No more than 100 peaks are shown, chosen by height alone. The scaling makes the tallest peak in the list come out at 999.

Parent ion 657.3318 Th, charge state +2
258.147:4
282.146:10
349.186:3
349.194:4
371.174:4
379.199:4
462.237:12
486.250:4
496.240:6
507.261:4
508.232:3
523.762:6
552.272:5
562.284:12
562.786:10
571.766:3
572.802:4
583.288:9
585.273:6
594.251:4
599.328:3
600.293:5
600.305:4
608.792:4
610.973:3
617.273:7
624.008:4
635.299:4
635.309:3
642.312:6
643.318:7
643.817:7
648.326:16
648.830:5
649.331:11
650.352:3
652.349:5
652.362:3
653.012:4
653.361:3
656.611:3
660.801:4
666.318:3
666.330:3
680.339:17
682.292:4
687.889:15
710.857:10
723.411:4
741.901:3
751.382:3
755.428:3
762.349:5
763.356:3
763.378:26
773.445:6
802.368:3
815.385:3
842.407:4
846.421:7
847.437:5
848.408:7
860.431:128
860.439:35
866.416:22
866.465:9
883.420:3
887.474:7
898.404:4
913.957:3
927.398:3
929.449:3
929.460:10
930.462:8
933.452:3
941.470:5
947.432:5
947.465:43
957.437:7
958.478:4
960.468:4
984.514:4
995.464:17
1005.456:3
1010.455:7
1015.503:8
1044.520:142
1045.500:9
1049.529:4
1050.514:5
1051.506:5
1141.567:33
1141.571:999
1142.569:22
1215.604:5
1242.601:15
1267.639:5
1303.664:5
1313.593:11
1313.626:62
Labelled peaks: y3 = 462.24; y5 = 666.33; y6 = 763.38; y7 = 860.43; y8 = 947.47; y9 = 1044.52; y10 = 1141.57; y11 = 1242.60; b7 = 648.33; y2-H2O = 258.15; y7-H2O = 842.41; y8-H2O = 929.46; y10-H2O^2+ = 562.28; b4-H2O = 349.19; int PPS = 282.15; int PPSP = 379.20; int PSPPGF = 583.29; int PGFWE = 617.27; y10-H2O^2+ 13C = 562.79; b7 13C = 649.33; y8-H2O 13C = 930.46; y10 13C = 1142.57
Top hit: ATPPSPPGFWEK, firm
Mods: none; Molecular formula: C63H88N14O17; Monoisotopic mass: 1312.6452 Da; Mass error: +2.9 ppm; Share of listed intensity explained: 26%; Bonds covered: 8 of 11; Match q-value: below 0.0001

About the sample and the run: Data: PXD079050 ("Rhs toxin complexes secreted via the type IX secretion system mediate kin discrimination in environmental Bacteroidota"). Sample species: Chryseobacterium nematophagum. Conditions of this sample: material: culture supernatant (secreted proteins); genotype: wild type; time: overnight culture; extract: TCA precipitation. The protease used was trypsin. Measurements were performed with timsTOF HT as the instrument.